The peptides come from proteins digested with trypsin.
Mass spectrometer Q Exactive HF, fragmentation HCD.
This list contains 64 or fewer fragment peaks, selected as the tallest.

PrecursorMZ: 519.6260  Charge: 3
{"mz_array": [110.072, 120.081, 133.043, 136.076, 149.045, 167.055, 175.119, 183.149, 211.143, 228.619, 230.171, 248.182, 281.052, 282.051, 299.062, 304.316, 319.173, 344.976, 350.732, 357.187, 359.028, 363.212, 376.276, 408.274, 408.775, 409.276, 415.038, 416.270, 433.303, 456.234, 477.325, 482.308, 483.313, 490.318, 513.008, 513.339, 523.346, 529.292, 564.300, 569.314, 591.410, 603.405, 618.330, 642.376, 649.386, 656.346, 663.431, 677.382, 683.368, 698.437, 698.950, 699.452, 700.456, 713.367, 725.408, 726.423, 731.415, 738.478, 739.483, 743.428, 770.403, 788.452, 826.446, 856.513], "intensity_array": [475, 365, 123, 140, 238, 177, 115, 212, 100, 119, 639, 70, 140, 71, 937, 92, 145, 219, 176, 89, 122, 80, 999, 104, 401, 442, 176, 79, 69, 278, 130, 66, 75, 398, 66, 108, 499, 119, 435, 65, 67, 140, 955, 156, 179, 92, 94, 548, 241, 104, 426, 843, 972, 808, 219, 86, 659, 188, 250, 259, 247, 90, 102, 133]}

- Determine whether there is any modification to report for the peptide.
  Yes, list a TMT 6/10/11-plex tag on the N-terminus.

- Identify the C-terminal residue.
  R (arginine).

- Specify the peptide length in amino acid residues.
  The peptide is 13 residues long.

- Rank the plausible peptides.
  (tmt)-SVSDLIGSLHSGR
Posterior probability: 0.99

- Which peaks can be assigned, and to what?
  175.119 -> y1, 319.173 -> y3, 456.234 -> y4, 228.619 -> y4++, 569.314 -> y5, 656.346 -> y6, 713.367 -> y7, 357.187 -> y7++, 826.446 -> y8, 416.270 -> b2, 618.330 -> b4, 731.415 -> b5, 110.072 -> H immonium, 230.171 -> intact tag
Probable co-eluting peptide: (tmt)-QGNLTLPLNK(tmt), 3+, precursor 519.32. Ions: 376.276 -> y1, 490.318 -> y2, 529.292 -> b3, 603.405 -> y3, 642.376 -> b4, 700.456 -> y4, 743.428 -> b5, 856.513 -> b6